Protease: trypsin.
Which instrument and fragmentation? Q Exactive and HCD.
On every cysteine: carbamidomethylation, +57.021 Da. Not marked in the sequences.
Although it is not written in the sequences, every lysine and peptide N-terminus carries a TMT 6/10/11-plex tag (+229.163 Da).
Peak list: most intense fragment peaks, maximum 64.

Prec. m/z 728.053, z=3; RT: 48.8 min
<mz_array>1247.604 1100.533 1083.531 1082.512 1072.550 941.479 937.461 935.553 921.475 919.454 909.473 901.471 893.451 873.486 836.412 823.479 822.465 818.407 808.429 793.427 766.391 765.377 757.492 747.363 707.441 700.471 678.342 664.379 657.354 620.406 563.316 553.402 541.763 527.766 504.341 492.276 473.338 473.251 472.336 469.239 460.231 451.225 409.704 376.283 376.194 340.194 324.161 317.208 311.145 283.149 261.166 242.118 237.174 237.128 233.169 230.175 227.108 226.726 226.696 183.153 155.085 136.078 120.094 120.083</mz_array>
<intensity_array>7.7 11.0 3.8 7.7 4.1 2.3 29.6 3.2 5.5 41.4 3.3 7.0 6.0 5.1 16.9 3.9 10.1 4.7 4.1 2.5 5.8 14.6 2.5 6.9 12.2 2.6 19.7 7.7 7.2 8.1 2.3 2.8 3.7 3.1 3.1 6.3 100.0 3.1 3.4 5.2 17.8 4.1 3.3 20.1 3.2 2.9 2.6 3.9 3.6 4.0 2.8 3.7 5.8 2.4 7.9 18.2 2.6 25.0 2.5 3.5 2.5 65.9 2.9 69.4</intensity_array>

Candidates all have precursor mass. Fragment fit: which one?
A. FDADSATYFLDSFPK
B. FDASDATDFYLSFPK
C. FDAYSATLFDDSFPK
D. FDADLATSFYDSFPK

A, that is, FDADSATYFLDSFPK.

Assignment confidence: near certain
Ions assigned: 473.338 y2; 120.083 imm. F; 136.078 imm. Y; 919.454 b7-18; 937.461 b7; 376.283 y1; 678.342 b4; 230.175 cleaved tag; 836.412 b6; 765.377 b5; 707.441 y4; 1100.533 b8; 822.465 y5; 620.406 y3; 233.169 internal-FL-28; 1082.512 b8-18; 1247.604 b9; 747.363 b5-18; 492.276 b2; 766.391 b5 iso1; 237.174 y2(2+); 818.407 b6-18; 808.429 a6; 1072.550 a8; 283.149 internal-YF-28; 823.479 y5 iso1; 1083.531 b8-18 iso1; 311.145 internal-YF; 909.473 a7; 935.553 y6; 376.194 internal-FLD; 261.166 internal-FL; 563.316 b3
Probably mixed in: SPNEPFPPEWGVGAFFGAECQK (4+, m/z 728.12): 504.341 y2; 657.354 b4; 664.379 y3; 793.427 y4; 901.471 b6; 921.475 y6